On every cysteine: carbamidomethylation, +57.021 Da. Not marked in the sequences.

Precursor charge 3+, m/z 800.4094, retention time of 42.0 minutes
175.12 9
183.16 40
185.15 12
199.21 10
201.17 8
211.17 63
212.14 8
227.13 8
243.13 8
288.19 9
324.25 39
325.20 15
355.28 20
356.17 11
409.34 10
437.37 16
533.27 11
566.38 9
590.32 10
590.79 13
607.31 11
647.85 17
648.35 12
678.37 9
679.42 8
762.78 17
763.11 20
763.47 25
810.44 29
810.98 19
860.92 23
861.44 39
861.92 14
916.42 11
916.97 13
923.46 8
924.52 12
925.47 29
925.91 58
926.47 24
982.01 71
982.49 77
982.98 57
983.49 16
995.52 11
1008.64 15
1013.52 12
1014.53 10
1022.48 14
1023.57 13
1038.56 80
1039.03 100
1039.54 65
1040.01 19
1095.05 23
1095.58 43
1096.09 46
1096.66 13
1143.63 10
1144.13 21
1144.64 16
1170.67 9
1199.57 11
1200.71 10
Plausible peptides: {"IPIILETPIDDDRDDFENIR": "almost certain, 99%"}
Modified residues: none | Molecular formula: C105H167N27O37 | Matched intensity: 35% | Bonds covered: 12 of 19 | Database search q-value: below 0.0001 | Organism: Nitrosopumilus maritimus | Observed mass: 2398.206 Da
Peak identities:
| m/z | ion |
|---|---|
| 175.12 | y1 |
| 183.16 | a2 |
| 211.17 | b2 |
| 288.19 | y2 |
| 324.25 | b3 |
| 409.34 | a4 |
| 437.37 | b4 |
| 590.32 | y9++ |
| 647.85 | y10++ |
| 678.37 | y5 |
| 810.44 | y13++ |
| 860.92 | y14++ |
| 925.91 | y15++ |
| 982.01 | y16++ |
| 1038.56 | y17++ |
| 1095.05 | y18++ |
| 1143.63 | y19++ |

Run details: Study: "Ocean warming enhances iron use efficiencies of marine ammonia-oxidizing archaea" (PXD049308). This sample is of Nitrosopumilus maritimus SCM1 origin. Sample conditions: strain: SCM1; material: whole cells; medium: trace metal clean medium with 1 mM ammonia. Digestion was done with trypsin. MS instrument: Orbitrap Fusion. Fragment masses are of low resolution, good to about 0.5 m/z.